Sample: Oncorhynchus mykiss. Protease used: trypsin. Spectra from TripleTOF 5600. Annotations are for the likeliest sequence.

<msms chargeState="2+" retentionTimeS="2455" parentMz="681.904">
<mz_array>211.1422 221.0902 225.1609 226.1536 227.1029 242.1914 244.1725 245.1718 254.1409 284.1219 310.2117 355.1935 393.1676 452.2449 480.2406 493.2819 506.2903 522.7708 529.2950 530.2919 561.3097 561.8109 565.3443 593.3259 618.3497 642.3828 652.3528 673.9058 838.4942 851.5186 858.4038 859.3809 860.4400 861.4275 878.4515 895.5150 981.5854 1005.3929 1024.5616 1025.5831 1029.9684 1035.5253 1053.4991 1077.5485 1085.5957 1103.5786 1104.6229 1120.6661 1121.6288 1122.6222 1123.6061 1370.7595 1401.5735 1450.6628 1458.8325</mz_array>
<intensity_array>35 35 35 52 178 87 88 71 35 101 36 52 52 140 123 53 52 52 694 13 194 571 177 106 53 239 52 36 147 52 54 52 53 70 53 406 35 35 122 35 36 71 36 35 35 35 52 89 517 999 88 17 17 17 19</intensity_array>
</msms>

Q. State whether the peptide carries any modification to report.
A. No, there is none to report.

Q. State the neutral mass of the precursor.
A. 1361.793 Da, the result of (m/z minus 1.00728) times 2.

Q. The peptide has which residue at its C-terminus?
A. K, that is, lysine.

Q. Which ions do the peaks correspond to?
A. 225.1609 -> b2-NH3; 226.1536 -> y2-H2O; 284.1219 -> internal-PEG; 310.2117 -> internal-PVL; 480.2406 -> internal-PEGPV; 529.2950 -> y5; 561.3097 -> y11 2+; 593.3259 -> internal-PEGPVL; 642.3828 -> y6; 838.4942 -> y8; 895.5150 -> y9; 1024.5616 -> y10; 1121.6288 -> y11

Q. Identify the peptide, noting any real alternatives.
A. KIPEGPVLPSTPK
Reliability: 99%

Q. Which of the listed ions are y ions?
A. y5, y6, y8, y9, y10 and y11.